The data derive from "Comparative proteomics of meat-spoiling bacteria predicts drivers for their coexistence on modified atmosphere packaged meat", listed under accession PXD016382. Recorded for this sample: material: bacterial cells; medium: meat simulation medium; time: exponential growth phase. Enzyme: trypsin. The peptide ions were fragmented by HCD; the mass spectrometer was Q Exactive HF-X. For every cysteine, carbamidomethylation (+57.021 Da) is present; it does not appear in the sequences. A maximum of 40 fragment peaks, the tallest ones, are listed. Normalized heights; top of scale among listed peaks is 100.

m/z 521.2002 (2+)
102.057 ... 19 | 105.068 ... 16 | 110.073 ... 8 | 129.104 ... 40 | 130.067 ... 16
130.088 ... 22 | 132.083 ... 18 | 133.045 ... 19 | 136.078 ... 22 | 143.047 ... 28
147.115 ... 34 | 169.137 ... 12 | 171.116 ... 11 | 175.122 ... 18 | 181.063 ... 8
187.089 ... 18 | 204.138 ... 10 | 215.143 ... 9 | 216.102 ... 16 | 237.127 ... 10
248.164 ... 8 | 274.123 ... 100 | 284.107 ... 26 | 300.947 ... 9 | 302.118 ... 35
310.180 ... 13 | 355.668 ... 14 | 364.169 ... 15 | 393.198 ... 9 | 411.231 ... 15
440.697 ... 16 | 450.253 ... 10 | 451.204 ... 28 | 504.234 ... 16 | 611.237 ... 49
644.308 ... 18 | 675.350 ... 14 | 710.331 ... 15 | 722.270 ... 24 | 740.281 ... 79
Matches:
1. DWECSCGK - 99%
Modifications: only the fixed ones | Formula: C41H60N12O16S2 | Monoisotopic mass: 1040.3692 Da | Mass error: +16.0 ppm | Intensity explained: 57% | Bonds covered: 6 of 7 | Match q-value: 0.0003 | Order not fixed by the main ion series: D1-W2
Fragment annotation: {"a2": 274.123, "y6": 740.281, "y5": 611.237, "y1-H2O": 129.104, "b2": 302.118, "y1": 147.115, "y4": 451.204, "b2-H2O": 284.107, "y6-H2O": 722.270, "y1-NH3": 130.088, "immonium C(cam)": 133.045, "immonium E": 102.057, "y3": 364.169, "y2": 204.138}